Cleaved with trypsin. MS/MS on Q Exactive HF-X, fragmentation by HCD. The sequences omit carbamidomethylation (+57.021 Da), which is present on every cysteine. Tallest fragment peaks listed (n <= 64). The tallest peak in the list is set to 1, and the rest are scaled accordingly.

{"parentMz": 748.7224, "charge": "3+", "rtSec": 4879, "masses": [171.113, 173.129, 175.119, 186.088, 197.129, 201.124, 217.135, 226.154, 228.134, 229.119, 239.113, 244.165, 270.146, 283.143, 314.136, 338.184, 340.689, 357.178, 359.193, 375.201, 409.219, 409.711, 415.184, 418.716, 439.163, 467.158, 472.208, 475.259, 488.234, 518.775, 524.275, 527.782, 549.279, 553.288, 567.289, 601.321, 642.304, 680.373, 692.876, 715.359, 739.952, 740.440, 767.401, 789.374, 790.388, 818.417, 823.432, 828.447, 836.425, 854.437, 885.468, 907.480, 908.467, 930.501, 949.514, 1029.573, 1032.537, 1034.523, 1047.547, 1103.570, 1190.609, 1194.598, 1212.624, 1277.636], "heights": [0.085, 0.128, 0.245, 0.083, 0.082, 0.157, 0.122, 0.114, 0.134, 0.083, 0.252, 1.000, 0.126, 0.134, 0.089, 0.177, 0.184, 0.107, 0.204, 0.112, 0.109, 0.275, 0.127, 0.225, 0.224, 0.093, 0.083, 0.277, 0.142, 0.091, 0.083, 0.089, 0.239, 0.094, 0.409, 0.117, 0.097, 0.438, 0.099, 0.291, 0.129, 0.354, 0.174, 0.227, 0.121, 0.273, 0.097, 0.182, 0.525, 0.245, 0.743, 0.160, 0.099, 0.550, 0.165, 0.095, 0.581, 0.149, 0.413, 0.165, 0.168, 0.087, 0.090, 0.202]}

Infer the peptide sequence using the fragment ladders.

In neutral form, the 3+ precursor at m/z 748.7224 has a mass of 2243.145 Da.

y series, C-terminal end first, starting from the mass of water plus a proton (19.018):
y2 244.165: +225.147 = tentatively K + P, order unknown
y3 359.193: +115.028 = D
y4 488.234: +129.041 = E
y5 601.321: +113.087 = L/I
y6 715.359: +114.038 = N
y7 828.447: +113.088 = L/I
y8 885.468: +57.021 = G
y9 1032.537: +147.069 = F
y10 1103.570: +71.033 = A
y11 1190.609: +87.039 = S
y12 1277.636: +87.027 = S
The last y ion falls 966.52 short of MH+, which corresponds to a stretch of undetermined residues

Here is the b series, read from the N-terminus and starting from a proton (1.007):
b2 239.113: +238.106 = tentatively H + T, order unknown
b3 338.184: +99.071 = V
b4 409.219: +71.035 = A
b6 567.289: +158.070 = tentatively A + S, or G + T, order unknown
b7 680.373: +113.084 = L/I
b8 767.401: +87.028 = S
b9 854.437: +87.036 = S
b? 1212.624: +358.187 = a stretch of undetermined residues

Given the precursor mass, the b ion at 854.437 and the y ion at 1277.636 break bonds that are 113.09 apart: L/I

Sequence with mass gaps: {238.106}VA{158.070}LSSLSSAFGLNLED{225.147}. Any L could be I.

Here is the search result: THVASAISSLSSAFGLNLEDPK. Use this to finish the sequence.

TH accounts for the 238.106 gap (calc. 238.107).
SA accounts for the 158.070 gap (calc. 158.069).
PK accounts for the 225.147 gap (calc. 225.148).
Its calculated mass is 2243.143 Da, and the precursor gives 2243.145.

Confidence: 0.99
Explained peaks:
| m/z | ion |
|---|---|
| 244.165 | y2 +PK |
| 359.193 | y3 +D |
| 488.234 | y4 +E |
| 601.321 | y5 +L |
| 715.359 | y6 +N |
| 828.447 | y7 +L |
| 885.468 | y8 +G |
| 1032.537 | y9 +F |
| 1103.570 | y10 +A |
| 1190.609 | y11 +S |
| 1277.636 | y12 +S |
| 239.113 | b2 +TH |
| 338.184 | b3 +V |
| 409.219 | b4 +A |
| 567.289 | b6 +SA |
| 680.373 | b7 +I |
| 340.689 | b7^2+ |
| 767.401 | b8 +S |
| 854.437 | b9 +S |
| 527.782 | b11^2+ +LS |
| 1212.624 | b13 +SA |
| 226.154 | y2-18 |
| 549.279 | b6-18 |
| 375.201 | b8-18^2+ |
| 836.425 | b9-18 |
| 418.716 | b9-18^2+ |
| 949.514 | b10-18 |
| 475.259 | b10-18^2+ |
| 518.775 | b11-18^2+ |
| 1194.598 | b13-18 |
| 171.113 | internal VA |
| 173.129 | internal IS-28 |
| 201.124 | internal IS |
| 228.134 | internal LN |
| 357.178 | internal NLE |